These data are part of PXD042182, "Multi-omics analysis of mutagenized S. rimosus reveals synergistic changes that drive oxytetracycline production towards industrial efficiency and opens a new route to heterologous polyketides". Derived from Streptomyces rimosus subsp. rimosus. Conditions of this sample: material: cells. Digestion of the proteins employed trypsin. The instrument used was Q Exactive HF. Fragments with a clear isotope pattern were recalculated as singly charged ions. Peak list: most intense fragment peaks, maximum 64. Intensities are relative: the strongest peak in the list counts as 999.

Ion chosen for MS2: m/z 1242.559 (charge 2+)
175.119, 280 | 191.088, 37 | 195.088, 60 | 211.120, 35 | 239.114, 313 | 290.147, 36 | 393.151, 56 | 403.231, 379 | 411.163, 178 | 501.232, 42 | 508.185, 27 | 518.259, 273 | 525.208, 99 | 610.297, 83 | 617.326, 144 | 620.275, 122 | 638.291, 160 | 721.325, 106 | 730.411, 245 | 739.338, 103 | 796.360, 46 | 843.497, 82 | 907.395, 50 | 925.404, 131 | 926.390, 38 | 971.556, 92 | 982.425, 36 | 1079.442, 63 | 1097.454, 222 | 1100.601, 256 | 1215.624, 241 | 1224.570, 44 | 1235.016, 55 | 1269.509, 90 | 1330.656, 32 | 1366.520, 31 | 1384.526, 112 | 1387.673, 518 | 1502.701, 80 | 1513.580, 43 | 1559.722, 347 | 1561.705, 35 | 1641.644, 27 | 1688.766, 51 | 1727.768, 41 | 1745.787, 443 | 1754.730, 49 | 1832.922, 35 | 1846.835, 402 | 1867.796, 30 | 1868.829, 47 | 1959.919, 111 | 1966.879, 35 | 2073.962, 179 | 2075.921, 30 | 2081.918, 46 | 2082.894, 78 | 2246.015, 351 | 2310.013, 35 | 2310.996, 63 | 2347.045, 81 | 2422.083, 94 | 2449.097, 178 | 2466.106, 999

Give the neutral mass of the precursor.
2483.103 Da; that is (m/z − 1.00728) times 2.

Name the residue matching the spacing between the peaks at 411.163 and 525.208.
The gap amounts to 114.045; the matching residue is asparagine (N) at residue mass 114.043.

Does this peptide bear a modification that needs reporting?
The answer is no.

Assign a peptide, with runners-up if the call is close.
HTGDNLTGEGDGDDEQILVDLDR
Est. probability: 99%

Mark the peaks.
y1 (175.119); a2 (211.120); b2 (239.114); y2 (290.147); b4-H2O (393.151); y3 (403.231); b4 (411.163); y4-NH3 (501.232); b5-NH3 (508.185); y4 (518.259); b5 (525.208); a6 (610.297); y5 (617.326); b6-H2O (620.275); b6 (638.291); b7-H2O (721.325); y6 (730.411); b7 (739.338); b8 (796.360); y7 (843.497); b9-H2O (907.395); b9 (925.404); y8 (971.556); b10 (982.425); b11-H2O (1079.442); b11 (1097.454); y9 (1100.601); y10 (1215.624); b13 (1269.509); y11 (1330.656); b14-H2O (1366.520); b14 (1384.526); y12 (1387.673); y13 (1502.701); b15 (1513.580); y14 (1559.722); b16 (1641.644); y15 (1688.766); y16-H2O (1727.768); y16 (1745.787); b17 (1754.730); y17 (1846.835); b18 (1867.796); y18 (1959.919); b19 (1966.879); y19 (2073.962); y21 (2246.015); b22 (2310.013); y22 (2347.045)

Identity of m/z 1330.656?
It is y11 at m/z 1330.656: the last 11 residues (DDEQILVDLDR), charge 1+.

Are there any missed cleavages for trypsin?
None were missed.